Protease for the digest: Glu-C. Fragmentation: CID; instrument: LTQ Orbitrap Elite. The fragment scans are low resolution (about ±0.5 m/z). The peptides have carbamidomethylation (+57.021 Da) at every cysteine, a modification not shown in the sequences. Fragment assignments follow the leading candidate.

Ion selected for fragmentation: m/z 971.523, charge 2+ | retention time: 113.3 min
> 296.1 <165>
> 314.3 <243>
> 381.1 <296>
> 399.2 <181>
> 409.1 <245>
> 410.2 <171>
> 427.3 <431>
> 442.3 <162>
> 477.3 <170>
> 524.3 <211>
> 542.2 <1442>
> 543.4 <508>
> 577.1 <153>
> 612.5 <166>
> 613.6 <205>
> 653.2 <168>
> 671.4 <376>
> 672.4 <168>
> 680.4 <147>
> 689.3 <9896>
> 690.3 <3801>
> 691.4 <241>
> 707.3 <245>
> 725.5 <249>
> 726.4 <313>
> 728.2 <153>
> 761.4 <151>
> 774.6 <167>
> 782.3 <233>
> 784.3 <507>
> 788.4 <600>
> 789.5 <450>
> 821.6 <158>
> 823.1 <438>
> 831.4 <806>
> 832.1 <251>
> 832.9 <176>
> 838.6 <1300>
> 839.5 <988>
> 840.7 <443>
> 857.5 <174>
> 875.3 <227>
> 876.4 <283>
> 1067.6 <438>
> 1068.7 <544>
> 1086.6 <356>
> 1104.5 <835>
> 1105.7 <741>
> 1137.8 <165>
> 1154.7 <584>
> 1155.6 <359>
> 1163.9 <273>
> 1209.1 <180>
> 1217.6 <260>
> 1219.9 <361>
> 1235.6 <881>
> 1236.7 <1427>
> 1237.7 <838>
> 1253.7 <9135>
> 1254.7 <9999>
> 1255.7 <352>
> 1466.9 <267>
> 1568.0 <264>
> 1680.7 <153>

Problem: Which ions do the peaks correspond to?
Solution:
- 477.3: y4
- 689.3: y6
- 788.4: y7
- 875.3: y8
- 1104.5: y10
- 1217.6: y11
- 725.5: b7
- 838.6: b8
- 1067.6: b10
- 1154.7: b11
- 1253.7: b12
- 671.4: y6-H2O
- 1086.6: y10-H2O
- 707.3: b7-H2O
- 821.6: b8-NH3
- 1235.6: b12-H2O
- 1236.7: b12-NH3
- 672.4: y6-H2O+i
- 690.3: y6+i
- 1105.7: y10+i
- 1155.6: b11+i
- 1237.7: b12-NH3+i

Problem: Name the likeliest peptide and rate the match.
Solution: GLILSKLINDSVPDTIDE (confidence 99%)

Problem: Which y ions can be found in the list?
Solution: y4, y6, y7, y8, y10 and y11.

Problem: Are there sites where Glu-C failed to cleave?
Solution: Missed sites: 0.

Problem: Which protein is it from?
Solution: Fimbrin (fim1, O59945), residues 152 to 169.